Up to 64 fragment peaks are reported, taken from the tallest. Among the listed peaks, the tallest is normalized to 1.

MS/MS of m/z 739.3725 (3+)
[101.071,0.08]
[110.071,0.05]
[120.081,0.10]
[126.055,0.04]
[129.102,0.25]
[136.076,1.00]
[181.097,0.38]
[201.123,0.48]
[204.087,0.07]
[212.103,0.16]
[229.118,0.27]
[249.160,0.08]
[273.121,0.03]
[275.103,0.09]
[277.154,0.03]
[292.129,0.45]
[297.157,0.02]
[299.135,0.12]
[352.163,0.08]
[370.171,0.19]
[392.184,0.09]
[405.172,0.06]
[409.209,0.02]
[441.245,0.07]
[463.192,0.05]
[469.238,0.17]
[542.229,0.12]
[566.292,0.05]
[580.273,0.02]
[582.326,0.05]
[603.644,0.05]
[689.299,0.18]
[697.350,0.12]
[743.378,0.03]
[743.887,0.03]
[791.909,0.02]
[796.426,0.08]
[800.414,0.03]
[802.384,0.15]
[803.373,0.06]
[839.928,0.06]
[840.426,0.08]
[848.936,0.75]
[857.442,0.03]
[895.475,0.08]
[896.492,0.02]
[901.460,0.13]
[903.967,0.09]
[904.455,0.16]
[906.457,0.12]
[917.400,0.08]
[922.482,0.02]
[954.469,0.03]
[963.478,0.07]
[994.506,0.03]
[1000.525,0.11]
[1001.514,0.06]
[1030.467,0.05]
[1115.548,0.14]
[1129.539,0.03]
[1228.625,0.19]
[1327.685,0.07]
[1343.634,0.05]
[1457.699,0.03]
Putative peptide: DIYQPNSAVLDVVIFHRDD, probability 99%
PTMs: none | Molecular formula: C99H150N26O32 | Theoretical neutral mass: 2215.0909 Da | Mass error: +2.1 ppm | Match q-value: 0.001
Matched peaks:
[101.071,0.08] [Q immonium]
[110.071,0.05] [H immonium]
[120.081,0.10] [F immonium]
[126.055,0.04] [?]
[129.102,0.25] [?]
[136.076,1.00] [Y immonium]
[181.097,0.38] [?]
[201.123,0.48] [a2]
[204.087,0.07] [?]
[212.103,0.16] [internal PN]
[229.118,0.27] [b2]
[249.160,0.08] [internal IY-CO]
[273.121,0.03] [internal NSA]
[275.103,0.09] [?]
[277.154,0.03] [internal IY]
[292.129,0.45] [internal YQ]
[297.157,0.02] [?]
[299.135,0.12] [internal PNS]
[352.163,0.08] [?]
[370.171,0.19] [internal PNSA]
[392.184,0.09] [b3]
[405.172,0.06] [y3]
[409.209,0.02] [?]
[441.245,0.07] [?]
[463.192,0.05] [?]
[469.238,0.17] [internal PNSAV]
[542.229,0.12] [y4]
[566.292,0.05] [?]
[580.273,0.02] [?]
[582.326,0.05] [internal PNSAVL]
[603.644,0.05] [?]
[689.299,0.18] [y5]
[697.350,0.12] [?]
[743.378,0.03] [y13++]
[743.887,0.03] [?]
[791.909,0.02] [y14-NH3++]
[796.426,0.08] [?]
[800.414,0.03] [y14++]
[802.384,0.15] [y6]
[803.373,0.06] [?]
[839.928,0.06] [y15-H2O++]
[840.426,0.08] [y15-NH3++]
[848.936,0.75] [y15++]
[857.442,0.03] [?]
[895.475,0.08] [?]
[896.492,0.02] [?]
[901.460,0.13] [y7]
[903.967,0.09] [y16-H2O++]
[904.455,0.16] [y16-NH3++]
[906.457,0.12] [b16++]
[917.400,0.08] [?]
[922.482,0.02] [?]
[954.469,0.03] [?]
[963.478,0.07] [?]
[994.506,0.03] [y17++]
[1000.525,0.11] [y8]
[1001.514,0.06] [?]
[1030.467,0.05] [?]
[1115.548,0.14] [y9]
[1129.539,0.03] [?]
[1228.625,0.19] [y10]
[1327.685,0.07] [y11]
[1343.634,0.05] [?]
[1457.699,0.03] [?]

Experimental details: Sample: Diaphorina citri. Protease: none. Which instrument? Orbitrap Fusion Lumos.